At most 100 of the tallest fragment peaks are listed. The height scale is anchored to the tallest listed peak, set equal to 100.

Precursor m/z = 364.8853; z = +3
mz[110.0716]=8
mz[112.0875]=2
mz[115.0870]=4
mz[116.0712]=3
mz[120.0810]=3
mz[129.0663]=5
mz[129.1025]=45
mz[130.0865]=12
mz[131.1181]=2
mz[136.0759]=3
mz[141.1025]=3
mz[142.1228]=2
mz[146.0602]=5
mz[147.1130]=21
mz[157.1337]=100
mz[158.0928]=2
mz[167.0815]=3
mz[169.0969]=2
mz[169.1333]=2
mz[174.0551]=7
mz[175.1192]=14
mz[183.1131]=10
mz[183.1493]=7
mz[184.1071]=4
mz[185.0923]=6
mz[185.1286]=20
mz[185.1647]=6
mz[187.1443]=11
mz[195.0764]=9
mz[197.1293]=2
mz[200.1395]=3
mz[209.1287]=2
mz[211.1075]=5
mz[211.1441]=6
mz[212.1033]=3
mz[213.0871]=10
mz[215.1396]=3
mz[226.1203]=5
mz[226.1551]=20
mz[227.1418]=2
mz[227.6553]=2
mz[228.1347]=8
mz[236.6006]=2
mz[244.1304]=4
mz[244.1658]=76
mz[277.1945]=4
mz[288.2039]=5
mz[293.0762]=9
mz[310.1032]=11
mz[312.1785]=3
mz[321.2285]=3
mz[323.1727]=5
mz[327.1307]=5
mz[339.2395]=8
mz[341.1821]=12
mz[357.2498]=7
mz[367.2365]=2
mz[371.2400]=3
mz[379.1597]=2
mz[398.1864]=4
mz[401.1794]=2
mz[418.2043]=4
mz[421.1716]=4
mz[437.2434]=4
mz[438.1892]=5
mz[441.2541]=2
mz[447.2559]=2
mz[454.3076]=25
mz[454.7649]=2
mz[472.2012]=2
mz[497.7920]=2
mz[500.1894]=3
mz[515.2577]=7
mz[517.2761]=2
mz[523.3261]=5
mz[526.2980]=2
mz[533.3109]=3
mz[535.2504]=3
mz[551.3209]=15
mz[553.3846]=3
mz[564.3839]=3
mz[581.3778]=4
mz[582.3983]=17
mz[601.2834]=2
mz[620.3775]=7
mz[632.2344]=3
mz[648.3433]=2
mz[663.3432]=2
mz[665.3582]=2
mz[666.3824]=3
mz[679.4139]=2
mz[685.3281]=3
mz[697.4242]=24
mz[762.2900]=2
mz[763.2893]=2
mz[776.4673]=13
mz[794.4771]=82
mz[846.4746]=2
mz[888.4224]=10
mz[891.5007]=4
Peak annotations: 147.1130 y1, 244.1658 y2, 357.2498 y3, 454.3076 y4, 227.6553 y4 2+, 582.3983 y5, 697.4242 y6, 794.4771 y7, 454.7649 y8 2+, 185.1286 b2, 129.1025 y1-H2O, 130.0865 y1-NH3, 226.1551 y2-H2O, 227.1418 y2-NH3, 339.2395 y3-H2O, 679.4139 y6-H2O, 776.4673 y7-H2O, 891.5007 y8-NH3, 157.1337 a2, 183.1493 int(PL-CO), 184.1071 int(NP-CO), 185.0923 int(PD-CO), 200.1395 int(LN-CO), 211.1441 int(PL), 212.1033 int(NP), 213.0871 int(PD), 228.1347 int(LN), 244.1304 int(DK), 327.1307 int(NPD), 341.1821 int(PDK), 551.3209 int(PDKPL)
Suggested sequence: ALNPDKPLPK (confidence 99%)
Chemical formula: C50H85N13O14
Calculated monoisotopic mass: 1091.6339 Da
Precursor mass error: +0.2 ppm
Share of listed intensity explained: 67%
Bond coverage: 8 of 9
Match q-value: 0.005
Order taken from the database: A1-L2

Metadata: The study covers Spodoptera frugiperda and Trichoplusia ni. Conditions of this sample: strain: Sf21; material: cells; extract: tryptic peptides, high pH reversed-phase prefractionated; method: MaxQuant Andromeda peak list, HCD FTMS. Proteins were digested with trypsin. Where isotope peaks gave a fragment's charge, it was converted to its singly charged m/z.